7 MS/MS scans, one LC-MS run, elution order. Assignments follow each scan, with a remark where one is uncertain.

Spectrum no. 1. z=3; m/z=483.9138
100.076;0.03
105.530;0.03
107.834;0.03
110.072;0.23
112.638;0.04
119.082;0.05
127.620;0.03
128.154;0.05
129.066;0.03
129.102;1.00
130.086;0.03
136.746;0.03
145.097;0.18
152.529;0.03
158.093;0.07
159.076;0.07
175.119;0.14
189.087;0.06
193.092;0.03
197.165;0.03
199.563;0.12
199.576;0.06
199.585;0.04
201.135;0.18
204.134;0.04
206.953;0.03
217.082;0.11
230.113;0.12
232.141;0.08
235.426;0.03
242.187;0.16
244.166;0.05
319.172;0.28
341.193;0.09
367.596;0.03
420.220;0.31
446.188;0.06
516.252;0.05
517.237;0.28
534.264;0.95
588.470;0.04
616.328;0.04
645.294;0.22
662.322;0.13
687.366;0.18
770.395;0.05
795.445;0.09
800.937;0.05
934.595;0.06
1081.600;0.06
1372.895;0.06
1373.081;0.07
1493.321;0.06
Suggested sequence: LKTDTGATQNTSGR
Assignment confidence: 95%
Peaks accounted for:
100.076;0.03 = ?
105.530;0.03 = ?
107.834;0.03 = ?
110.072;0.23 = ?
112.638;0.04 = ?
119.082;0.05 = ?
127.620;0.03 = ?
128.154;0.05 = ?
129.066;0.03 = int GA
129.102;1.00 = ?
130.086;0.03 = ?
136.746;0.03 = ?
145.097;0.18 = ?
152.529;0.03 = ?
158.093;0.07 = y1-NH3
159.076;0.07 = int TG
175.119;0.14 = y1
189.087;0.06 = int TS
193.092;0.03 = ?
197.165;0.03 = ?
199.563;0.12 = ?
199.576;0.06 = ?
199.585;0.04 = ?
201.135;0.18 = ?
204.134;0.04 = ?
206.953;0.03 = ?
217.082;0.11 = int TD
230.113;0.12 = int TQ
232.141;0.08 = y2
235.426;0.03 = ?
242.187;0.16 = b2
244.166;0.05 = ?
319.172;0.28 = y3
341.193;0.09 = ?
367.596;0.03 = ?
420.220;0.31 = y4
446.188;0.06 = ?
516.252;0.05 = y5-H2O
517.237;0.28 = y5-NH3
534.264;0.95 = y5
588.470;0.04 = ?
616.328;0.04 = b6
645.294;0.22 = y6-NH3
662.322;0.13 = y6
687.366;0.18 = b7
770.395;0.05 = ?
795.445;0.09 = ?
800.937;0.05 = ?
934.595;0.06 = ?
1081.600;0.06 = ?
1372.895;0.06 = ?
1373.081;0.07 = ?
1493.321;0.06 = ?

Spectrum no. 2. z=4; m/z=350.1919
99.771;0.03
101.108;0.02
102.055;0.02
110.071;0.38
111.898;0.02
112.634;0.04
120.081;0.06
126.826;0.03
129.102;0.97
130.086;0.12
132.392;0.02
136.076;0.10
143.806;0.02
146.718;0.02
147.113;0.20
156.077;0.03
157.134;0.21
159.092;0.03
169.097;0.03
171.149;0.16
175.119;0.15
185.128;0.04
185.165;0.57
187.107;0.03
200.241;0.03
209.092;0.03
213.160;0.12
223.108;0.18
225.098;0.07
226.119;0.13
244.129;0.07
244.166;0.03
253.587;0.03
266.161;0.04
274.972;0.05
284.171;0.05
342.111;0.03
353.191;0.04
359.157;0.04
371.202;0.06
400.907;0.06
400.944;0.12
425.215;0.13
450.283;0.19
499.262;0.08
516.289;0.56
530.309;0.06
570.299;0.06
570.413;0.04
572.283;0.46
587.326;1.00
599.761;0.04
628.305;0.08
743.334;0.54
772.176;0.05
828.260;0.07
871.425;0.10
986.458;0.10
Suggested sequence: VLVVDKDEQSHK isolated at M+1
Assignment confidence: 99%
Protein's organism: Schistosoma mansoni
Peaks accounted for:
99.771;0.03 = ?
101.108;0.02 = imm K
102.055;0.02 = imm E
110.071;0.38 = imm H
111.898;0.02 = ?
112.634;0.04 = ?
120.081;0.06 = ?
126.826;0.03 = ?
129.102;0.97 = y1-H2O
130.086;0.12 = y1-NH3
132.392;0.02 = ?
136.076;0.10 = ?
143.806;0.02 = ?
146.718;0.02 = ?
147.113;0.20 = y1
156.077;0.03 = ?
157.134;0.21 = ?
159.092;0.03 = ?
169.097;0.03 = ?
171.149;0.16 = ?
175.119;0.15 = ?
185.128;0.04 = ?
185.165;0.57 = a2
187.107;0.03 = ?
200.241;0.03 = ?
209.092;0.03 = ?
213.160;0.12 = b2
223.108;0.18 = ?
225.098;0.07 = ?
226.119;0.13 = ?
244.129;0.07 = ?
244.166;0.03 = ?
253.587;0.03 = ?
266.161;0.04 = y2-H2O
274.972;0.05 = ?
284.171;0.05 = y2
342.111;0.03 = ?
353.191;0.04 = y3-H2O
359.157;0.04 = int DKD
371.202;0.06 = y3
400.907;0.06 = ?
400.944;0.12 = ?
425.215;0.13 = ?
450.283;0.19 = ?
499.262;0.08 = y4
516.289;0.56 = ?
530.309;0.06 = ?
570.299;0.06 = ?
570.413;0.04 = ?
572.283;0.46 = ?
587.326;1.00 = ?
599.761;0.04 = ?
628.305;0.08 = y5
743.334;0.54 = y6
772.176;0.05 = ?
828.260;0.07 = ?
871.425;0.10 = y7
986.458;0.10 = y8

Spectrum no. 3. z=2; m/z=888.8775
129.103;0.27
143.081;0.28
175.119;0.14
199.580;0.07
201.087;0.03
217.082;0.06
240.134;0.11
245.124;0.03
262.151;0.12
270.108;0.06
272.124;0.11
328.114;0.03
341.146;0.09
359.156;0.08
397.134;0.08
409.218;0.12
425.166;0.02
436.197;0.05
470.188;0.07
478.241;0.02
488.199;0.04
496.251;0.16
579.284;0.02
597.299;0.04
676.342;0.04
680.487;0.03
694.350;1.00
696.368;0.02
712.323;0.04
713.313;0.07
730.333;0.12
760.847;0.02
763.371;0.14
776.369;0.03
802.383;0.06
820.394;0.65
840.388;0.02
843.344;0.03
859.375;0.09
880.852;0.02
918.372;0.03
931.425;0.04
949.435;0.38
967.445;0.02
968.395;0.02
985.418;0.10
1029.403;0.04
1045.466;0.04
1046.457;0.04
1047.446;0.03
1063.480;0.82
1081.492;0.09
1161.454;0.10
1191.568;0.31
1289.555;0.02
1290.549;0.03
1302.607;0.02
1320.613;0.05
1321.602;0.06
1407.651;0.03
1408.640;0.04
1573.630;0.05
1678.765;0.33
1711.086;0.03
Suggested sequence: AAESEKNEGS[+79.9663]PTSFSR
Assignment confidence: 99%
Protein's organism: Schistosoma mansoni
Peaks accounted for:
129.103;0.27 = ?
143.081;0.28 = b2
175.119;0.14 = y1
199.580;0.07 = ?
201.087;0.03 = int AE
217.082;0.06 = int ES
240.134;0.11 = ?
245.124;0.03 = y2-NH3
262.151;0.12 = y2
270.108;0.06 = ?
272.124;0.11 = b3
328.114;0.03 = ?
341.146;0.09 = b4-H2O
359.156;0.08 = b4
397.134;0.08 = ?
409.218;0.12 = y3
425.166;0.02 = ?
436.197;0.05 = ?
470.188;0.07 = b5-H2O
478.241;0.02 = y4-H2O
488.199;0.04 = b5
496.251;0.16 = y4
579.284;0.02 = y5-H2O
597.299;0.04 = y5
676.342;0.04 = y6-H2O
680.487;0.03 = ?
694.350;1.00 = y6
696.368;0.02 = ?
712.323;0.04 = b7-H2O
713.313;0.07 = b7-NH3
730.333;0.12 = b7
760.847;0.02 = ?
763.371;0.14 = y7-H3PO4
776.369;0.03 = ?
802.383;0.06 = ?
820.394;0.65 = y8-H3PO4
840.388;0.02 = ?
843.344;0.03 = y7-H2O
859.375;0.09 = b8
880.852;0.02 = ?
918.372;0.03 = y8
931.425;0.04 = ?
949.435;0.38 = y9-H3PO4
967.445;0.02 = ?
968.395;0.02 = ?
985.418;0.10 = b10-H3PO4
1029.403;0.04 = y9-H2O
1045.466;0.04 = ?
1046.457;0.04 = ?
1047.446;0.03 = ?
1063.480;0.82 = y10-H3PO4
1081.492;0.09 = ?
1161.454;0.10 = y10
1191.568;0.31 = y11-H3PO4
1289.555;0.02 = y11
1290.549;0.03 = y11 13C
1302.607;0.02 = ?
1320.613;0.05 = y12-H3PO4
1321.602;0.06 = ?
1407.651;0.03 = y13-H3PO4
1408.640;0.04 = ?
1573.630;0.05 = ?
1678.765;0.33 = ?
1711.086;0.03 = ?

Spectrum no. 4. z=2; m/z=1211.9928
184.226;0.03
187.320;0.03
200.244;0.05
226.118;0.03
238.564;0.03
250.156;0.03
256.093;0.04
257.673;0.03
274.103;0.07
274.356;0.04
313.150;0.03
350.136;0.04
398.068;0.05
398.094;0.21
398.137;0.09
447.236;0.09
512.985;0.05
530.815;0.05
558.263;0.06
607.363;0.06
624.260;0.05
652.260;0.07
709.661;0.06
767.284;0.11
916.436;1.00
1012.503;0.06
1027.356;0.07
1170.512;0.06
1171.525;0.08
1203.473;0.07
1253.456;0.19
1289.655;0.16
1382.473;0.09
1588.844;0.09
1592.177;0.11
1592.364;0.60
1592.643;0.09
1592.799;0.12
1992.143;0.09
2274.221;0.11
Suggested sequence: ASDINEDENQDESHQNQWNK plus a sodium ion in place of a proton (+21.982 Da), site not determined
Assignment confidence: 40%
Lower-ranked matches: none of these (60%)
Peaks accounted for:
184.226;0.03 = ?
187.320;0.03 = ?
200.244;0.05 = ?
226.118;0.03 = ?
238.564;0.03 = ?
250.156;0.03 = ?
256.093;0.04 = b3-H2O
257.673;0.03 = ?
274.103;0.07 = b3
274.356;0.04 = ?
313.150;0.03 = ?
350.136;0.04 = ?
398.068;0.05 = ?
398.094;0.21 = ?
398.137;0.09 = ?
447.236;0.09 = y3
512.985;0.05 = ?
530.815;0.05 = ?
558.263;0.06 = y4-NH3
607.363;0.06 = ?
624.260;0.05 = a6
652.260;0.07 = b6
709.661;0.06 = ?
767.284;0.11 = b7
916.436;1.00 = ?
1012.503;0.06 = ?
1027.356;0.07 = ?
1170.512;0.06 = y9
1171.525;0.08 = y9 13C
1203.473;0.07 = prec-NH3^2
1253.456;0.19 = b11
1289.655;0.16 = ?
1382.473;0.09 = b12
1588.844;0.09 = ?
1592.177;0.11 = ?
1592.364;0.60 = ?
1592.643;0.09 = ?
1592.799;0.12 = ?
1992.143;0.09 = ?
2274.221;0.11 = ?

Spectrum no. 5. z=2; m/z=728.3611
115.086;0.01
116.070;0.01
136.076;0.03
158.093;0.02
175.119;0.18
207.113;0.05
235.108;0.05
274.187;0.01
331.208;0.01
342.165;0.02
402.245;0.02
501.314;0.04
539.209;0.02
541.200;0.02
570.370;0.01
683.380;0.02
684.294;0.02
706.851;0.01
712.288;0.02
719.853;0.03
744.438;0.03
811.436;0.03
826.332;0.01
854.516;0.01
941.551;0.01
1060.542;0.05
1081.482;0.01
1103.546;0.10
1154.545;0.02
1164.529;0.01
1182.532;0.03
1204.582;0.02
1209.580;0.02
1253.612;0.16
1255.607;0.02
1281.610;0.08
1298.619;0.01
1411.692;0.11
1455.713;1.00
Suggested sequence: AYTPQENALATVR + a sodium ion in place of a proton (+21.982 Da) (site open)
Assignment confidence: 90%
Protein's organism: Schistosoma mansoni
Peaks accounted for:
115.086;0.01 = ?
116.070;0.01 = ?
136.076;0.03 = imm Y
158.093;0.02 = y1-NH3
175.119;0.18 = y1
207.113;0.05 = a2
235.108;0.05 = b2
274.187;0.01 = y2
331.208;0.01 = ?
342.165;0.02 = ?
402.245;0.02 = ?
501.314;0.04 = ?
539.209;0.02 = ?
541.200;0.02 = ?
570.370;0.01 = ?
683.380;0.02 = ?
684.294;0.02 = a6
706.851;0.01 = ?
712.288;0.02 = b6
719.853;0.03 = prec-NH3^2
744.438;0.03 = y7
811.436;0.03 = ?
826.332;0.01 = b7
854.516;0.01 = ?
941.551;0.01 = ?
1060.542;0.05 = ?
1081.482;0.01 = b10
1103.546;0.10 = y10-NH3
1154.545;0.02 = a11
1164.529;0.01 = b11-H2O
1182.532;0.03 = b11
1204.582;0.02 = y11-NH3
1209.580;0.02 = ?
1253.612;0.16 = a12
1255.607;0.02 = ?
1281.610;0.08 = b12
1298.619;0.01 = ?
1411.692;0.11 = ?
1455.713;1.00 = prec

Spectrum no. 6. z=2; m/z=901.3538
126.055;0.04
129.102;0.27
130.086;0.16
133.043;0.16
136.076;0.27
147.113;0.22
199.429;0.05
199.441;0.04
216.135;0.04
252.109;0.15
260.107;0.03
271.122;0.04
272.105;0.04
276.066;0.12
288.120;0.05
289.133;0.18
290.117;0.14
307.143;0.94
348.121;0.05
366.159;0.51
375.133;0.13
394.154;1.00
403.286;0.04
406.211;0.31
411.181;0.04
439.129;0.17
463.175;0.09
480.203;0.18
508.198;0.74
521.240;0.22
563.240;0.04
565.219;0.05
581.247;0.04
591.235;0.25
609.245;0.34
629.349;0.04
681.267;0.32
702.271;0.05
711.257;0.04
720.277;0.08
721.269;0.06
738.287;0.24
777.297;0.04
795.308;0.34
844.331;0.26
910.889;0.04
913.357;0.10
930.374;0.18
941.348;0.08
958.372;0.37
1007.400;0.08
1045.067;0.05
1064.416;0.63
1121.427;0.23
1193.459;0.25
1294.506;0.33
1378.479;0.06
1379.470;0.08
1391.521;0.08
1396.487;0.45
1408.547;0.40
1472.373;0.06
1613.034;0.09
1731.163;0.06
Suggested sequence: C[+39.9949]LHNTEGYYC[+57.0215]DVC[+57.0215]K
Assignment confidence: 70%
Lower-ranked matches: none of these (30%)
Peaks accounted for:
126.055;0.04 = ?
129.102;0.27 = y1-H2O
130.086;0.16 = y1-NH3
133.043;0.16 = imm C(cam)
136.076;0.27 = imm Y
147.113;0.22 = y1
199.429;0.05 = ?
199.441;0.04 = ?
216.135;0.04 = ?
252.109;0.15 = int HN
260.107;0.03 = int VC[+57.0215]
271.122;0.04 = ?
272.105;0.04 = ?
276.066;0.12 = int C[+57.0215]D
288.120;0.05 = int TEG
289.133;0.18 = y2-H2O
290.117;0.14 = y2-NH3
307.143;0.94 = y2
348.121;0.05 = ?
366.159;0.51 = a3
375.133;0.13 = int C[+57.0215]DV
394.154;1.00 = b3
403.286;0.04 = ?
406.211;0.31 = y3
411.181;0.04 = ?
439.129;0.17 = int YC[+57.0215]D
463.175;0.09 = ?
480.203;0.18 = a4
508.198;0.74 = b4
521.240;0.22 = y4
563.240;0.04 = ?
565.219;0.05 = ?
581.247;0.04 = a5
591.235;0.25 = b5-H2O
609.245;0.34 = b5
629.349;0.04 = ?
681.267;0.32 = y5
702.271;0.05 = ?
711.257;0.04 = ?
720.277;0.08 = b6-H2O
721.269;0.06 = ?
738.287;0.24 = b6
777.297;0.04 = b7-H2O
795.308;0.34 = b7
844.331;0.26 = y6
910.889;0.04 = ?
913.357;0.10 = ?
930.374;0.18 = a8
941.348;0.08 = b8-NH3
958.372;0.37 = b8
1007.400;0.08 = y7
1045.067;0.05 = ?
1064.416;0.63 = y8
1121.427;0.23 = b9
1193.459;0.25 = y9
1294.506;0.33 = y10
1378.479;0.06 = b11-H2O
1379.470;0.08 = b11-NH3
1391.521;0.08 = y11-NH3
1396.487;0.45 = b11
1408.547;0.40 = y11
1472.373;0.06 = ?
1613.034;0.09 = ?
1731.163;0.06 = ?

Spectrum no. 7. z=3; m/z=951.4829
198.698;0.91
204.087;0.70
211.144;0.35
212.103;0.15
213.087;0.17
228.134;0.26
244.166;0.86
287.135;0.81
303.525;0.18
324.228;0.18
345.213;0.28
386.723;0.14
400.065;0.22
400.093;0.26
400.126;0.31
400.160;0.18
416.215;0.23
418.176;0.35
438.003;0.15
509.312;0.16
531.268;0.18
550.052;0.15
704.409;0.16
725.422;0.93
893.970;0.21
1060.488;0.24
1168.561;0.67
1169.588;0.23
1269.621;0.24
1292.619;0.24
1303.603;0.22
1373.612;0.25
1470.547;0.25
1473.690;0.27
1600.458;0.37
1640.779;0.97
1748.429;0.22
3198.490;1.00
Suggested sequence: SAQMIATPLIANPAVANQSQQNEETPK isolated at M+1
Assignment confidence: 90%
Protein's organism: Schistosoma mansoni
Peaks accounted for:
198.698;0.91 = ?
204.087;0.70 = ?
211.144;0.35 = ?
212.103;0.15 = ?
213.087;0.17 = ?
228.134;0.26 = ?
244.166;0.86 = y2
287.135;0.81 = b3
303.525;0.18 = ?
324.228;0.18 = int PLI
345.213;0.28 = y3
386.723;0.14 = ?
400.065;0.22 = ?
400.093;0.26 = ?
400.126;0.31 = ?
400.160;0.18 = b4-H2O
416.215;0.23 = ?
418.176;0.35 = b4
438.003;0.15 = ?
509.312;0.16 = int PLIAN
531.268;0.18 = b5
550.052;0.15 = ?
704.409;0.16 = ?
725.422;0.93 = ?
893.970;0.21 = ?
1060.488;0.24 = y9
1168.561;0.67 = ?
1169.588;0.23 = ?
1269.621;0.24 = ?
1292.619;0.24 = ?
1303.603;0.22 = ?
1373.612;0.25 = y12
1470.547;0.25 = ?
1473.690;0.27 = ?
1600.458;0.37 = ?
1640.779;0.97 = y15
1748.429;0.22 = ?
3198.490;1.00 = ?

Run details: The sample was obtained from Schistosoma mansoni. Conditions of this sample: material: esophageal fragment; time: adult, 45 days after mouse infection. Proteolysis: trypsin.